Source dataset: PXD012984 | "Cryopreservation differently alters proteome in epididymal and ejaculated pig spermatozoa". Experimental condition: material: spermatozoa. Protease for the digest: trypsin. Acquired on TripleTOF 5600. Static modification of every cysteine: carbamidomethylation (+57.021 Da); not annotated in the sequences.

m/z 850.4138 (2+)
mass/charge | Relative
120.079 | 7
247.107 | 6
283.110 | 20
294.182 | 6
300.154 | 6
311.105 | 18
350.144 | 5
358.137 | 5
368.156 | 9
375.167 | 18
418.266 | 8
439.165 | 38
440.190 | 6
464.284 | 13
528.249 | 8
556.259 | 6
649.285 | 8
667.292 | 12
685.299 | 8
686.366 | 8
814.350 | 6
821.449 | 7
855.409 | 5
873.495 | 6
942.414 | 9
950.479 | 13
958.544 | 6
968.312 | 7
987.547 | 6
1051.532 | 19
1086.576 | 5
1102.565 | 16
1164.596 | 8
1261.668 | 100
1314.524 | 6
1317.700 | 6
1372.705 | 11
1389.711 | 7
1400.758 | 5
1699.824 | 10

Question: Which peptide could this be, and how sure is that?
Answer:
1. M(ox)YQPLTEDEIGLFK - 99%

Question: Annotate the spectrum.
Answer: 294.182 y2, 464.284 y4, 821.449 y7, 950.479 y8, 1051.532 y9, 1164.596 y10, 1261.668 y11, 1389.711 y12, 311.105 b2, 439.165 b3, 1372.705 y12-NH3, 686.366 y12-H2O²⁺, 247.107 b2-CH4SO, 375.167 b3-CH4SO, 283.110 a2, 1699.824 prec, 300.154 internal EIG, 556.259 internal PLTED, 685.299 internal PLTEDE, 120.079 imm F